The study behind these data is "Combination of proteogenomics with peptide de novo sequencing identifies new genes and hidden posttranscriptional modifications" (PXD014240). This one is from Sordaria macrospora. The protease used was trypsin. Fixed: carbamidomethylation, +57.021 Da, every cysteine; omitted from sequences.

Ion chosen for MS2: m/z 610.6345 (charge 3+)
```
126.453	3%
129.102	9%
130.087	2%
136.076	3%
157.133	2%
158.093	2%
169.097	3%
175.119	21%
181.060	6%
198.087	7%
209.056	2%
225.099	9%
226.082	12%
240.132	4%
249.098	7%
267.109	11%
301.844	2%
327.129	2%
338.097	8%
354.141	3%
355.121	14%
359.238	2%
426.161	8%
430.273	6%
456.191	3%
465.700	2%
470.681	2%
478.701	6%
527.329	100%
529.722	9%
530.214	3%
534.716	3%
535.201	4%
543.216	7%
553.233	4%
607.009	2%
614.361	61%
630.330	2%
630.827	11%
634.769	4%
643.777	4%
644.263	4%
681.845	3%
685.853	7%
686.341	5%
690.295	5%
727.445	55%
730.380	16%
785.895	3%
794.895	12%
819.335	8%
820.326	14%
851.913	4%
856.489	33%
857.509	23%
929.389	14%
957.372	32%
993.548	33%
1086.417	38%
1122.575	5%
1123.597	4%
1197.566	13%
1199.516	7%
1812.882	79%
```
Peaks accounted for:
- 175.119: y(1) +R
- 359.238: y(3) +AL
- 430.273: y(4) +A
- 527.329: y(5) +P
- 614.361: y(6) +S
- 727.445: y(7) +L
- 856.489: y(8) +E
- 993.548: y(9) +H
- 1122.575: y(10) +E
- 630.330: y(11)²⁺ +H
- 158.093: y(1)-NH3
- 685.853: y(12)-NH3²⁺
- 225.099: b(2)-H2O
- 226.082: b(2)-NH3
- 354.141: b(3)-H2O
- 355.121: b(3)-NH3
- 426.161: b(4)-NH3
- 553.233: b(5)-H2O
- 690.295: b(6)-H2O
- 819.335: b(7)-H2O
- 820.326: b(7)-NH3
- 957.372: b(8)-NH3
- 478.701: b(8)-H2O²⁺
- 1086.417: b(9)-NH3
- 543.216: b(9)-H2O²⁺
- 1199.516: b(10)-NH3
- 643.777: b(11)-NH3²⁺
- 169.097: int. PA
- 240.132: int. PAA
- 249.098: int. HE-H2O
- 267.109: int. HE
Candidates, best first:
1. QNEAQHEHELSPAALR 0.99
Modified residues: none; Calculated mass: 1828.8816 Da; Error: +0.0 ppm; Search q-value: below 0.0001; Taxon: Sordaria macrospora; Precursor neutral mass: 1828.882 Da